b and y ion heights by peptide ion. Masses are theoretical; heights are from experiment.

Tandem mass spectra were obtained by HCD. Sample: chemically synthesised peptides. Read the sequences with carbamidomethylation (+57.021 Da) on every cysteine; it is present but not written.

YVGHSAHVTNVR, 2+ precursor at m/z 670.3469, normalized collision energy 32
175.119 / 16.77 "y1"; 263.139 / 10.93 "b2"; 320.160 / 6.52 "b3"; 388.230 / 4.70 "y3"; 442.241 / 9.36 "y8^2";
457.219 / 14.27 "b4"; 489.278 / 28.20 "y4"; 510.770 / 43.04 "y9^2"; 539.281 / 100.00 "y10^2"; 544.251 / 12.57 "b5";
588.346 / 25.81 "y5"; 588.815 / 30.20 "y11^2"; 615.289 / 13.77 "b6"; 725.405 / 50.78 "y6"; 752.347 / 10.69 "b7";
796.442 / 48.07 "y7"; 851.416 / 6.21 "b8"; 883.474 / 90.33 "y8"; 1020.533 / 7.79 "y9"; 1077.555 / 37.06 "y10";
1165.575 / 4.61 "b11"

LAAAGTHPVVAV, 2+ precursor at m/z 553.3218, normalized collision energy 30
118.086 / 26.46 "y1"; 185.128 / 100.00 "b2"; 189.123 / 51.90 "y2"; 256.166 / 39.99 "b3"; 288.192 / 5.02 "y3";
311.669 / 0.37 "b7^2"; 327.203 / 7.28 "b4"; 360.195 / 0.29 "b8^2"; 384.224 / 0.86 "b5"; 409.730 / 9.60 "b9^2";
459.264 / 10.99 "b10^2"; 461.261 / 1.33 "y10^2"; 484.313 / 13.29 "y5"; 494.782 / 3.22 "b11^2"; 496.780 / 0.46 "y11^2";
621.372 / 3.57 "y6"; 622.331 / 9.87 "b7"; 722.420 / 1.83 "y7"; 779.441 / 18.55 "y8"; 818.452 / 14.32 "b9";
850.478 / 18.46 "y9"; 917.520 / 26.49 "b10"; 921.515 / 45.43 "y10"; 988.557 / 13.82 "b11"; 992.552 / 14.49 "y11"

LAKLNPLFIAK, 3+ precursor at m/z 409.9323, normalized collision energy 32
147.113 / 37.13 "y1"; 185.128 / 10.98 "b2"; 218.150 / 100.00 "y2"; 239.655 / 2.81 "y4^2"; 270.679 / 2.24 "b5^2";
296.197 / 2.58 "y5^2"; 313.223 / 13.34 "b3"; 319.205 / 15.17 "b6^2"; 331.234 / 28.64 "y3"; 344.723 / 13.53 "y6^2";
375.747 / 0.52 "b7^2"; 426.307 / 13.17 "b4"; 478.302 / 80.62 "y4"; 522.334 / 8.15 "y9^2"; 540.350 / 69.73 "b5";
557.853 / 5.58 "y10^2"; 591.386 / 14.64 "y5"; 637.403 / 9.95 "b6"; 688.439 / 24.72 "y6"; 750.487 / 2.68 "b7";
802.482 / 9.11 "y7"; 897.556 / 2.85 "b8"; 915.566 / 10.81 "y8"